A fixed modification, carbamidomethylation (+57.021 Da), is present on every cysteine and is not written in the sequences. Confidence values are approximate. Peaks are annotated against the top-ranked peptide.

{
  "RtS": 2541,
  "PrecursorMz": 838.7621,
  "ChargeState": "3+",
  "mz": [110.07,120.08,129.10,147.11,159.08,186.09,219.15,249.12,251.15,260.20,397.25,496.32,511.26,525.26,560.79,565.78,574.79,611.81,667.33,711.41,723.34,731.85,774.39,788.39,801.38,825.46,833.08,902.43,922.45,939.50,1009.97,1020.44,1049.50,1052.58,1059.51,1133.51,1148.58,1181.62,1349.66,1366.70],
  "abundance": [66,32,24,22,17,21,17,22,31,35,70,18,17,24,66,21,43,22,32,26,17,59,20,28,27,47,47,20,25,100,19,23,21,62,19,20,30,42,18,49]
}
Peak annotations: 147.11 (y1 +K), 260.20 (y2 +L), 397.25 (y3 +H), 496.32 (y4 +V), 711.41 (y6 +TN), 825.46 (y7 +N), 939.50 (y8 +N), 1052.58 (y9 +L), 1181.62 (y10 +E), 1366.70 (y12 +GQ), 159.08 (b2 +TG), 801.38 (b7), 902.43 (b8 +T), 1049.50 (b9 +F), 525.26 (b9 2+), 1148.58 (b10 +V), 574.79 (b10 2+), 667.33 (b12 2+ +GQ), 731.85 (b13 2+ +E), 788.39 (b14 2+ +L), 1009.97 (b18 2+), 1059.51 (b19 2+ +V), 129.10 (y1-H2O), 1349.66 (y12-NH3), 565.78 (b10-H2O 2+), 723.34 (b13-NH3 2+), 833.08 (prec-NH3 3+), 186.09 (int GQ), 249.12 (int TF), 251.15 (int HL), 110.07 (imm(H)), 120.08 (imm(F))
Proposed sequence: TGDNRKETFVGQELNNTNVHLK (very high)
Modifications: none | Molecular formula: C106H172N34O37 | Precursor mass error: +0.9 ppm | Share of listed intensity explained: 84% | Bonds covered: 14 of 21 | Organism: Homo sapiens

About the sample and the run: Organism(s): Homo sapiens. The sample: material: ejaculated spermatozoa. The protease used was trypsin. For these spectra the fragmentation method was HCD.